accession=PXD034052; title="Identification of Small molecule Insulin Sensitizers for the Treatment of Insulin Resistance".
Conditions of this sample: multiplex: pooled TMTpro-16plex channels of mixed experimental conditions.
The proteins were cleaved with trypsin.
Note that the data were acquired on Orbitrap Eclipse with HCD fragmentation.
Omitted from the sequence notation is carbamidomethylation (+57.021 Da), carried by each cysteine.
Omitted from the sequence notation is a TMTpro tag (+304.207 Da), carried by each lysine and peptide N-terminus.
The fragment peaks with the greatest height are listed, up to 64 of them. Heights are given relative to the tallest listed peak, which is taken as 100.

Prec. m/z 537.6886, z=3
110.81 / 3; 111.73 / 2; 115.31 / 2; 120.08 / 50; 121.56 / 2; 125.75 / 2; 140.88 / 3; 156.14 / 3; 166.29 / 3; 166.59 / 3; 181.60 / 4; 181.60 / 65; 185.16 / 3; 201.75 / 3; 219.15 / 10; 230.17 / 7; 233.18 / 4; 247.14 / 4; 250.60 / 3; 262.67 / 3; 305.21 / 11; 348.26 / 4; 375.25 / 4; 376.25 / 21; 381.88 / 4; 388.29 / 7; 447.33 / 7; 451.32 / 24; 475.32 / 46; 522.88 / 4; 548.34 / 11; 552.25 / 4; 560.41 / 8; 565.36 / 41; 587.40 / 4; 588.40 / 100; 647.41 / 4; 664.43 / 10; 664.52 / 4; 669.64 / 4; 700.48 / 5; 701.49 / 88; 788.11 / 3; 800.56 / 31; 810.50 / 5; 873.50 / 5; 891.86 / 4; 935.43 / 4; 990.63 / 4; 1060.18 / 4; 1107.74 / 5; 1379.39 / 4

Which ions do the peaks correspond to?
mz,ion
451.32,y(1) +K
565.36,y(2) +N
664.43,y(3) +V
376.25,b(1) +A
475.32,b(2) +V
588.40,b(3) +L
701.49,b(4) +L
800.56,b(5) +V
548.34,y(2)-NH3
647.41,y(3)-NH3
348.26,a(1)
447.33,a(2)
560.41,a(3)
219.15,internal VF-CO
247.14,internal VF
120.08,F immonium
305.21,intact tag

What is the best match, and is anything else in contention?
AVLLVFVNK (99%)

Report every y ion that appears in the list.
y1, y2 and y3.

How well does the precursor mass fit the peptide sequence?
We calculate m/z 537.6878, so the error is +1.4 ppm.

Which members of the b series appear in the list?
b1, b2, b3, b4 and b5.